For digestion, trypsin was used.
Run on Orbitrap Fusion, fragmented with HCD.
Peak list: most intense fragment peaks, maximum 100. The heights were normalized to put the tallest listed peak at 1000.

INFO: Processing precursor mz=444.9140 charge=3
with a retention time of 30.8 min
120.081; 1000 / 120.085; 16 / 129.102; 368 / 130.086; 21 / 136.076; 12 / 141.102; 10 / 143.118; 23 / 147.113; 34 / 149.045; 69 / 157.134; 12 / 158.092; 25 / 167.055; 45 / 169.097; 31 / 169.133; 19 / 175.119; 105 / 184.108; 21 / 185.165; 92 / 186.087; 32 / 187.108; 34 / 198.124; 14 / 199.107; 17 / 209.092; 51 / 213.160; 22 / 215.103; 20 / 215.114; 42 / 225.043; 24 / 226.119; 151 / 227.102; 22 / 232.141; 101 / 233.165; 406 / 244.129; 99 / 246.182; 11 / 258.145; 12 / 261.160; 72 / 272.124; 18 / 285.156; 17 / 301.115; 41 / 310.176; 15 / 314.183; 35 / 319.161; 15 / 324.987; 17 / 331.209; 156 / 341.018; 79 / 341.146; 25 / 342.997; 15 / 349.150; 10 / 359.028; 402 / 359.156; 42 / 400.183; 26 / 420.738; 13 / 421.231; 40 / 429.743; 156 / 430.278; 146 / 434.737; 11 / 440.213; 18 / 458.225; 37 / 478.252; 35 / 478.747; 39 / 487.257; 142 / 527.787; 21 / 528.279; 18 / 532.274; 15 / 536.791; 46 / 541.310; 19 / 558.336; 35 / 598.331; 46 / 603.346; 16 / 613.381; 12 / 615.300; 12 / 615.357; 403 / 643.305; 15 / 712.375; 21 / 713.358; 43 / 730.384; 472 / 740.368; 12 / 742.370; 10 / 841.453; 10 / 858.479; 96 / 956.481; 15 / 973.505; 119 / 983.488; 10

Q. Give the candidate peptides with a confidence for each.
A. FLVDKDGQVVGR
Certainty: 99%

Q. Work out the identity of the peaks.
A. F immonium (120.081); y1-NH3 (158.092); y1 (175.119); int. LV-CO (185.165); int. GQ (186.087); int. VD-CO (187.108); int. LV (213.160); int. VD (215.103); y2-NH3 (215.114); y2 (232.141); a2 (233.165); int. DK (244.129); b2 (261.160); int. GQV (285.156); int. DGQ (301.115); y3-NH3 (314.183); y3 (331.209); int. DKD (359.156); int. DGQV (400.183); y8-H2O²⁺ (420.738); y8-NH3²⁺ (421.231); y8²⁺ (429.743); y4 (430.278); int. VDKD (458.225); y9-H2O²⁺ (478.252); y9-NH3²⁺ (478.747); y9²⁺ (487.257); y10-H2O²⁺ (527.787); y10-NH3²⁺ (528.279); y10²⁺ (536.791); y5-NH3 (541.310); y5 (558.336); y6-NH3 (598.331); b5 (603.346); y6 (615.357); y7-H2O (712.375); y7-NH3 (713.358); y7 (730.384); y8-NH3 (841.453); y8 (858.479); y9-NH3 (956.481); y9 (973.505)

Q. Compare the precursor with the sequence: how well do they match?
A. Referenced to the computed m/z of 444.9139, the error is +0.3 ppm.

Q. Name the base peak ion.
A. mz=120.081; ion=F immonium; description=the immonium ion of phenylalanine

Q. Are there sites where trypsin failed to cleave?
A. n = 1; after K5.